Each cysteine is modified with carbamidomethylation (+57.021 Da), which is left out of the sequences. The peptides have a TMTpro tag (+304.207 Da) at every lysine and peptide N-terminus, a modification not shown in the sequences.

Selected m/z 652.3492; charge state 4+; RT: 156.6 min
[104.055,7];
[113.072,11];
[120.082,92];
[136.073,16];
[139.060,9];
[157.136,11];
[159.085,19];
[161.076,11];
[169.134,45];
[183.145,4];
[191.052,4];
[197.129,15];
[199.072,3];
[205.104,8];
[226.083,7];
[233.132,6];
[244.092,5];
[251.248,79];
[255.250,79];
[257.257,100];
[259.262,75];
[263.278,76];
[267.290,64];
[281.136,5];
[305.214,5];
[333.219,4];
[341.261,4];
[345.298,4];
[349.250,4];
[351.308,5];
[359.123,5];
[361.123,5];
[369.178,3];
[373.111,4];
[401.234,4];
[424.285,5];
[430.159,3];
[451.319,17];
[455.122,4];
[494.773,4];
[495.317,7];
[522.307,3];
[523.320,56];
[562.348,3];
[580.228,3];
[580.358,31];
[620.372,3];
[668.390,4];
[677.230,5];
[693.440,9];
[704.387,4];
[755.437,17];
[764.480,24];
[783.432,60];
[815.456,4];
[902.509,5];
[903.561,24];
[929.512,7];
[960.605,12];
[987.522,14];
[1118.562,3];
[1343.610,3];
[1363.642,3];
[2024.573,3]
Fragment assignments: Imm-M (104.055); Imm-F (120.082); Imm-Y (136.073); intact tag (305.214); a1 (424.285); y1 (451.319); a2 (495.317); b2 (523.320); y2-18 (562.348); y2 (580.358); b3 (620.372); y3 (693.440); a4 (755.437); y4 (764.480); b4 (783.432); y6 (960.605); b6 (987.522); b7 (1118.562)
Peptide call: FAPYFGMNEDAVPVAIEK
Certainty: 99%
Formula: C109[13C]14H186N22[15N]4O33S; Calculated monoisotopic mass: 2605.3747 Da; Error: -2.7 ppm; Matched intensity: 34%; From protein: Carboxylic ester hydrolase (LOC100769145, A0A9J7FJ68); Location: 405-422; Measured neutral mass: 2605.368 Da; Residues whose order the peaks leave open: F1-A2, F5-G6, N8-V12, P13-V14

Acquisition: Species: Cricetulus griseus. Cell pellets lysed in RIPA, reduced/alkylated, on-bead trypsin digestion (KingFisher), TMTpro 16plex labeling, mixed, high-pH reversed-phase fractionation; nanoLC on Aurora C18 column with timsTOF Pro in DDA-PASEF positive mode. The protein sample was treated with trypsin for digestion. MS/MS acquired on timsTOF Pro.